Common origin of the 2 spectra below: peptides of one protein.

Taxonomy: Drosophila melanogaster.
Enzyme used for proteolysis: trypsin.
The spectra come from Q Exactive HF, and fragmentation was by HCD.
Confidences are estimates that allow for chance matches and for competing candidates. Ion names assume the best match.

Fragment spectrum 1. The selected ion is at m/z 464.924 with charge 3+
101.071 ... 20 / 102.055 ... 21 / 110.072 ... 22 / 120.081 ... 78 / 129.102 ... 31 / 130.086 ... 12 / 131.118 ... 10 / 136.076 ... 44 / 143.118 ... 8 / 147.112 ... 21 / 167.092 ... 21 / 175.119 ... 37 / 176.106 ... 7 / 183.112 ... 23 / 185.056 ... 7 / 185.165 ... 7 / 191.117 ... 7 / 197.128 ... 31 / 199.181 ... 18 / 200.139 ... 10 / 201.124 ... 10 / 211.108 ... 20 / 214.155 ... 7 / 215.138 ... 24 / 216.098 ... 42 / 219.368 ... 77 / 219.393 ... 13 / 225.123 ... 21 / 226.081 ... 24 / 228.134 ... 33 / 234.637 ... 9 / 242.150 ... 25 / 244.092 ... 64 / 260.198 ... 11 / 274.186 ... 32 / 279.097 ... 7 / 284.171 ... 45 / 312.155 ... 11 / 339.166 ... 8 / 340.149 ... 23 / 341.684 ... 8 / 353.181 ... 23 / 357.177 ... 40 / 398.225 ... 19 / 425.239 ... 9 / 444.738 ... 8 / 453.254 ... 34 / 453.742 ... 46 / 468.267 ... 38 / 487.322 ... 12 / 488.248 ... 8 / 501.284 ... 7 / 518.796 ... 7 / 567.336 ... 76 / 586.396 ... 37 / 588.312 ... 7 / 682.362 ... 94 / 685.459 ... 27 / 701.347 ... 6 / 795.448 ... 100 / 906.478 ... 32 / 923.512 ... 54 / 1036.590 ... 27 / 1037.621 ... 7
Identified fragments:
ion	m/z
imm Q	101.071
imm E	102.055
imm H	110.072
y1	175.119
a2	200.139
b2-NH3	211.108
internal LQ-CO	214.155
internal NE-CO	216.098
internal NE-H2O	226.081
b2	228.134
y3++	234.637
internal LQ	242.150
internal NE	244.092
y2	274.186
y4++	284.171
b3-H2O	339.166
b3-NH3	340.149
y5++	341.684
b3	357.177
y6++	398.225
y7-H2O++	453.254
y7-NH3++	453.742
y3	468.267
y8++	518.796
y4	567.336
y5	682.362
y6	795.448
y7-NH3	906.478
y7	923.512
y8	1036.590
Peptide call: INELQLDVH(+57.02)VR
How sure: probable

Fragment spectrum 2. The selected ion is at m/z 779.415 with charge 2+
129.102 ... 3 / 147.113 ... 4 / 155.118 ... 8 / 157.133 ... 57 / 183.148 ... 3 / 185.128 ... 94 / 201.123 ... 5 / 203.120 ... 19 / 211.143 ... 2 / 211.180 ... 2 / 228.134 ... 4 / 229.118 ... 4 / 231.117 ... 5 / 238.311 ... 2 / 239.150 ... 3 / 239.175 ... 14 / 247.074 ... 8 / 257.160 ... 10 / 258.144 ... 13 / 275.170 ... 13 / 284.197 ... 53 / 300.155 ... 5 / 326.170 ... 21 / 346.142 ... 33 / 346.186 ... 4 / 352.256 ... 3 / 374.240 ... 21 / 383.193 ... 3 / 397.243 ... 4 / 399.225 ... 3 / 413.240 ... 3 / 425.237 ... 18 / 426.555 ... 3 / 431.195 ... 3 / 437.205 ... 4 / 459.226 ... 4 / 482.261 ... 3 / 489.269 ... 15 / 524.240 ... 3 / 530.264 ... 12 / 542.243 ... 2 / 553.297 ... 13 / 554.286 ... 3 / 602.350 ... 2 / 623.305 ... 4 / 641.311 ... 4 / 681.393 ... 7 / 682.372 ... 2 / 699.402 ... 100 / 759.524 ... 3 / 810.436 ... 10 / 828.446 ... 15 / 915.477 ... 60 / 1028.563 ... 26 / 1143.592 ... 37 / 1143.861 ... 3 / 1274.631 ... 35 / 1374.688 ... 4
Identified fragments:
ion	m/z
y1-H2O	129.102
y1	147.113
a2	157.133
internal PL-CO	183.148
b2	185.128
internal IS	201.123
internal VM-CO	203.120
internal PL	211.143
internal VQ	228.134
internal DI	229.118
internal VM	231.117
internal MD	247.074
y2-H2O	257.160
y2-NH3	258.144
y2	275.170
b3	284.197
internal PLD	326.170
internal VMD	346.142
y3	374.240
internal PLDV	425.237
internal LVMD	459.226
y4	489.269
b5	530.264
internal PLDVQ	553.297
y5	602.350
y6-H2O	681.393
y6-NH3	682.372
y6	699.402
y7-H2O	810.436
y7	828.446
y8	915.477
y9	1028.563
y10	1143.592
y11	1274.631
Peptide call: ALVMDISEPLDVQK
How sure: secure

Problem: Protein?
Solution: Stretchin-Mlck, isoform R (Strn-Mlck, A1ZA73).